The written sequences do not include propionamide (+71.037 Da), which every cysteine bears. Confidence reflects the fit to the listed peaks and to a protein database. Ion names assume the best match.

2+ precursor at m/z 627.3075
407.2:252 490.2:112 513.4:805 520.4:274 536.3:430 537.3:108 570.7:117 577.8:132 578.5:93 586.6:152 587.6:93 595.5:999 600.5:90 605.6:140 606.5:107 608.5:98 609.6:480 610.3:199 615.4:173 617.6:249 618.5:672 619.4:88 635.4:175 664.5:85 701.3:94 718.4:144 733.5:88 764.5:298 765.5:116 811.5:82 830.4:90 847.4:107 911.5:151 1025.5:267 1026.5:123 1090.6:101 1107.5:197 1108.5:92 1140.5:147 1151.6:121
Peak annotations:
m/z 407.2: y3 +FLK
m/z 536.3: y4 +E
m/z 635.4: y5 +V
m/z 764.5: y6 +E
m/z 911.5: y7 +M(ox)
m/z 1025.5: y8 +N
m/z 513.4: y8++
m/z 1140.5: y9 +D
m/z 490.2: b4
m/z 718.4: b6 +EV
m/z 847.4: b7 +E
m/z 1107.5: b9 +FL
m/z 701.3: b6-NH3
m/z 830.4: b7-NH3
m/z 1090.6: b9-NH3
m/z 618.5: prec-H2O++
m/z 537.3: y4 isotope
m/z 765.5: y6 isotope
m/z 1026.5: y8 isotope
m/z 1108.5: b9 isotope
What it could be: {"LDNM(ox)EVEFLK": "99%"}
PTMs: oxidation on M4; Backbone bonds with an ion: 8 of 9; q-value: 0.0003; Source protein: Ribonuclease J (rnj, Q18BF6); Taxon: Clostridioides difficile; Residues whose order the peaks leave open: F8-L9

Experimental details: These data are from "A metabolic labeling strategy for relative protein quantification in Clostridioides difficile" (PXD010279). The sample analysed here came from Clostridioides difficile 630. The study establishes 15N metabolic labeling for relative protein quantification in Clostridioides difficile 630Δerm. Cytosolic proteomes of cells grown in complex medium (BHI) and two minimal media (CDMM, CDCM), harvested in late exponential and early stationary phase in biological triplicates, were spiked with a 15N-labelled heavy standard and compared with label-free quantification (NSAF, LFQ). Enzyme: trypsin. Spectra were acquired by CID fragmentation; the instrument was LTQ Orbitrap Velos. Fragment tolerance: 0.5 m/z.